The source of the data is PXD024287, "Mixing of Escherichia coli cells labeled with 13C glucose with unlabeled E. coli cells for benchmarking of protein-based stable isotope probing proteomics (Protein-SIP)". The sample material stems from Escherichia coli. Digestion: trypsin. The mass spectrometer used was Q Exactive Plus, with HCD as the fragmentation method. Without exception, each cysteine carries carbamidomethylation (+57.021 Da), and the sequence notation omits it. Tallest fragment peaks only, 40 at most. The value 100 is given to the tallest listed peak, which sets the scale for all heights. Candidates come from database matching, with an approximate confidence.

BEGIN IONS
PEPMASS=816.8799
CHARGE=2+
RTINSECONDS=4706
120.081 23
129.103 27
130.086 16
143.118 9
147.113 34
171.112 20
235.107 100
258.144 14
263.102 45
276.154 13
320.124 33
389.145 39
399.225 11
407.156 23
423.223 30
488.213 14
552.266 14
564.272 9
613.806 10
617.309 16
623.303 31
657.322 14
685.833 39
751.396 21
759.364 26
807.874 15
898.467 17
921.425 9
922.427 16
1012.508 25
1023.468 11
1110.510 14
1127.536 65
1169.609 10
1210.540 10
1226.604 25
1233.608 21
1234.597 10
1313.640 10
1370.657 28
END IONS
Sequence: DFGSVDNFKAEFEK [high]
Modified residues: none | Molecular formula: C74H105N17O25 | Theoretical neutral mass: 1631.7468 Da | Error: -0.9 ppm | Intensity explained: 86% | Bond coverage: 13 of 13 | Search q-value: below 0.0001 | Protein match: Superoxide dismutase [Mn] (sodA, P66828) | Stretches of unproven order: none
Fragment matches:
y1 147.11
y2 276.15
y3 423.22
y4 552.27
y5 623.30
y6 751.40
y7 898.47
y8 1012.51
y9 1127.54
y9++ 564.27
y10 1226.60
y10++ 613.81
y11 1313.64
y11++ 657.32
y12 1370.66
y12++ 685.83
y13++ 759.36
b2 263.10
b3 320.12
b4 407.16
b11 1210.54
y1-H2O 129.10
y1-NH3 130.09
y2-H2O 258.14
y9-NH3 1110.51
b4-H2O 389.15
b5-H2O 488.21
a2 235.11
precursor-H2O++ 807.87
Imm-F 120.08